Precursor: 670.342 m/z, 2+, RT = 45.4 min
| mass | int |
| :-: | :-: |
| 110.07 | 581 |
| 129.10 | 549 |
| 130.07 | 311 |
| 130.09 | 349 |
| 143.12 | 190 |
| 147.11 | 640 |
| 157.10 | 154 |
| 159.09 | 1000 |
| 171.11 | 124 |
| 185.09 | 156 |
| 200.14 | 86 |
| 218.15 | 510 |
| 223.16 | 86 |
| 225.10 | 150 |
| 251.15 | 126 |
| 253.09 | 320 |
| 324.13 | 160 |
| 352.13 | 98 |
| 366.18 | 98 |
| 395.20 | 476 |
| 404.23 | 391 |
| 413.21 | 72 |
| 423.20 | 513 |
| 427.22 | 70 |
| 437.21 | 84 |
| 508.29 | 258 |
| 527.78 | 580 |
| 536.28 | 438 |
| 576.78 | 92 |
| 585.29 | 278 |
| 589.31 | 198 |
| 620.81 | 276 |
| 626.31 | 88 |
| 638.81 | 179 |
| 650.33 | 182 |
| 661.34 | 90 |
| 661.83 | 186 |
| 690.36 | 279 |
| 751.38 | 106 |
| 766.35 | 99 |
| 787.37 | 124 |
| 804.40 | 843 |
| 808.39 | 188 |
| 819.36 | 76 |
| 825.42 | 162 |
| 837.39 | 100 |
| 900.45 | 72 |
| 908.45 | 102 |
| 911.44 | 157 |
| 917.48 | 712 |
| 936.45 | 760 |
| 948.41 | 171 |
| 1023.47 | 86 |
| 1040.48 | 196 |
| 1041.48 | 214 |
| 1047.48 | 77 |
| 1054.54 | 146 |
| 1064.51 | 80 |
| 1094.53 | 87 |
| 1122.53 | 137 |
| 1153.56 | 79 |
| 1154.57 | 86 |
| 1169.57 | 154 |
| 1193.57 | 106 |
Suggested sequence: VADHLNTGQWAK (confident)
Elemental formula: C59H90N18O18; Intensity explained: 82%; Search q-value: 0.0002; Measured neutral mass: 1338.669 Da; Residues the ladder does not order: none
Labelled peaks:
159.09,W immonium
804.40,y7+
936.45,b9+
917.48,y8+
147.11,y1+
110.07,H immonium
527.78,y9++
129.10,y1-H2O+
423.20,b4+
218.15,y2+
395.20,a4+
536.28,b5+
404.23,y3+
130.09,y1-NH3+
253.09,int(DH)
690.36,y6+
585.29,y10++
620.81,y11++
508.29,a5+
589.31,y5+
143.12,a2+
808.39,b8+
661.83,precursor-NH3++
650.33,b6+
324.13,int(ADH)
1169.57,y10+
225.10,int(DH-CO)
1054.54,y9+
1122.53,b10+
251.15,int(HL)
171.11,b2+
787.37,y7-NH3+
751.38,b7+
1193.57,b11+
366.18,int(DHL)
576.78,y10-NH3++
661.34,precursor-H2O++
1094.53,a10+
223.16,int(HL-CO)
200.14,y2-H2O+
437.21,int(ADHL)
900.45,y8-NH3+

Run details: Peptides were produced with trypsin as the protease. Precursors were fragmented using HCD; instrument: Orbitrap Exploris 480.